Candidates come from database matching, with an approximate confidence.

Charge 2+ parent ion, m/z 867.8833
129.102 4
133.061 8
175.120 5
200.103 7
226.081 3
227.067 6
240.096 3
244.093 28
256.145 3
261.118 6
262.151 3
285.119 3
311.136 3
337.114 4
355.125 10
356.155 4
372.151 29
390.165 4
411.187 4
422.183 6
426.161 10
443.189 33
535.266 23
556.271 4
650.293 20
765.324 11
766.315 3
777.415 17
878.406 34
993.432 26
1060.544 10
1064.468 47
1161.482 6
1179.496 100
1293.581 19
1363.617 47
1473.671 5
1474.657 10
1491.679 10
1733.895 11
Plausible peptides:
1. DQQAIDADLDDLC[+57.0215]SR | confident
Modified residues: carbamidomethylation on C13; Cleavages seen: 13 of 14; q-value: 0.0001; From protein: Kelch-like protein diablo (LOC113493712, A0A7E5VGR5); Taxon: Trichoplusia ni; Order not shown by the fragments: D1-Q2
Fragment matches:
175.120  y1
200.103  int QA
226.081  b2-H2O
227.067  b2-NH3
244.093  b2
262.151  y2
355.125  b3-NH3
372.151  b3
422.183  y3
426.161  b4-NH3
443.189  b4
535.266  y4
556.271  b5
650.293  y5
765.324  y6
878.406  y7
993.432  y8
1064.468  y9
1161.482  y10-H2O
1179.496  y10
1363.617  y12
1473.671  y13-H2O
1474.657  y13-NH3
1491.679  y13

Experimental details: Species listed for the study: Spodoptera frugiperda and Trichoplusia ni. Enzyme used for proteolysis: trypsin. Charge deconvolution was applied to those fragments whose charge was readable.